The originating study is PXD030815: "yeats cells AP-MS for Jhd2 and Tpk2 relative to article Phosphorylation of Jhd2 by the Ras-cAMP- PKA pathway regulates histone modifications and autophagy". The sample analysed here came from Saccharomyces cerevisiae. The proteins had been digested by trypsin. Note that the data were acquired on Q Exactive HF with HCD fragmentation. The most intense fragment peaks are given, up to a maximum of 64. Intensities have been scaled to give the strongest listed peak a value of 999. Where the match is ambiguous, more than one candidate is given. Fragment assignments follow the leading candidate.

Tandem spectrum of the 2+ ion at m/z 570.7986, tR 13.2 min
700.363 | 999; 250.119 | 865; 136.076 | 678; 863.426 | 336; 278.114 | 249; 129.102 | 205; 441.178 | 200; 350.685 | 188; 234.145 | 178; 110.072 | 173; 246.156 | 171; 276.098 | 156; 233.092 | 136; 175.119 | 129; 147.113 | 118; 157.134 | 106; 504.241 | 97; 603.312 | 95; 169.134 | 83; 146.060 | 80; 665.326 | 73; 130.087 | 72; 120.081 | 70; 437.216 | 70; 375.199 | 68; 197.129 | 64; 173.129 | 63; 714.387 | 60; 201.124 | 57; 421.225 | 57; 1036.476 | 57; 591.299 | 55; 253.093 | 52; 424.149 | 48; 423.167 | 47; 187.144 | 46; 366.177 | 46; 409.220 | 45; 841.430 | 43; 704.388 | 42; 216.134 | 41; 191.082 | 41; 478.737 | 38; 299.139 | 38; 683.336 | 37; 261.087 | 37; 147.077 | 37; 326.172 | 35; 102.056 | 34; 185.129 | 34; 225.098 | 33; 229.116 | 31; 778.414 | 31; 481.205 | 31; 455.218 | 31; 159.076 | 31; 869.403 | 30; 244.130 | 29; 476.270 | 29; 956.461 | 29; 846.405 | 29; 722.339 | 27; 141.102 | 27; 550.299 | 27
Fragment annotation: y1 +K (147.113), y2 +S (234.145), y4 +IE (476.270), y5 +D (591.299), y6 +I (704.388), y7^2 +H (421.225), y8 +D (956.461), y8^2 (478.737), b2 +AL (185.129), b4 +DH (437.216), b5 +I (550.299), b6 +D (665.326), b7 +I (778.414), y1-H2O (129.102), y1-NH3 (130.087), y2-H2O (216.134), a2 (157.134), a4 (409.220), imm. E (102.056), imm. H (110.072)
Possible identities:
1. ALDHIDIESK (confidence 0.99)
Molecular formula: C49H81N13O18 | Bond coverage: 8 of 9 | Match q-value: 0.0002 | Protein match: Protein NRD1 (NRD1, P53617) | Location: 36-45 | Organism: Saccharomyces cerevisiae | Specificity: one end was not made by the enzyme | Residues whose order the peaks leave open: A1-L2